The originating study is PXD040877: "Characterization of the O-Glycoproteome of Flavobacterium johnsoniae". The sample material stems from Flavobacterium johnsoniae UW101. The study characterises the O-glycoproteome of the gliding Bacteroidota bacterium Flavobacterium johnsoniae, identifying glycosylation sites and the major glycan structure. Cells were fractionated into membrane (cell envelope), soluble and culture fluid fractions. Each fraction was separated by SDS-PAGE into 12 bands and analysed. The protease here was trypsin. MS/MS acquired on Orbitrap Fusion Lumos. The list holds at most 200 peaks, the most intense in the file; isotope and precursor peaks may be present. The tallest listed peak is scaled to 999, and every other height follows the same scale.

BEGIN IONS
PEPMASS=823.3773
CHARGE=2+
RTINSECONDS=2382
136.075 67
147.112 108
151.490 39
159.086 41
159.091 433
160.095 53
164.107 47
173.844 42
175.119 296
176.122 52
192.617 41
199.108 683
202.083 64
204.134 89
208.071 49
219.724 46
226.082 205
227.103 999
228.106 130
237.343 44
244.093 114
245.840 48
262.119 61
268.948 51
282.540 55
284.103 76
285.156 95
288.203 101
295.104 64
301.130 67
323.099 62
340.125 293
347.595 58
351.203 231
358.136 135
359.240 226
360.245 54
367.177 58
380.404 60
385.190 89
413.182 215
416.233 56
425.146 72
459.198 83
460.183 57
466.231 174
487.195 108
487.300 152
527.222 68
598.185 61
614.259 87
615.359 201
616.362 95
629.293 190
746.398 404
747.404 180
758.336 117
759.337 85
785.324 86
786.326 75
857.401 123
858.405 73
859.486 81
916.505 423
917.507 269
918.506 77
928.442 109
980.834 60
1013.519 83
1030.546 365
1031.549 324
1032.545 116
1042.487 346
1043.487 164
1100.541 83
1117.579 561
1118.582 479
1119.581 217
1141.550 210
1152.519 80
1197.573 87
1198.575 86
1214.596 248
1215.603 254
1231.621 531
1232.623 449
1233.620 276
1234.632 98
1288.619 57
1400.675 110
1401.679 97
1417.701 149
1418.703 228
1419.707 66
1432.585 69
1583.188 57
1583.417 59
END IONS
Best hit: ENNFVNAVEYDFGK
Confidence: 99%
Molecular formula: C74H104N18O25 | Theoretical neutral mass: 1644.7420 Da | Precursor mass error: -1.2 ppm | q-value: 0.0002 | Protein: Hypothetical lipoprotein (Fjoh_4432, A5FBI3) | Organism: Flavobacterium johnsoniae | Stretches of unproven order: E1-N2
Ions assigned:
ion	m/z
y1	147.112
y2	204.134
y3	351.203
y4	466.231
y5	629.293
y6	758.336
y7	857.401
y8	928.442
y9	1042.487
y10	1141.550
y11	1288.619
b2	244.093
b3	358.136
b2-H2O	226.082
b3-H2O	340.125
b4-H2O	487.195
internal-VNA	285.156
immonium Y	136.075
y6 13C	759.337
y7 13C	858.405
y9 13C	1043.487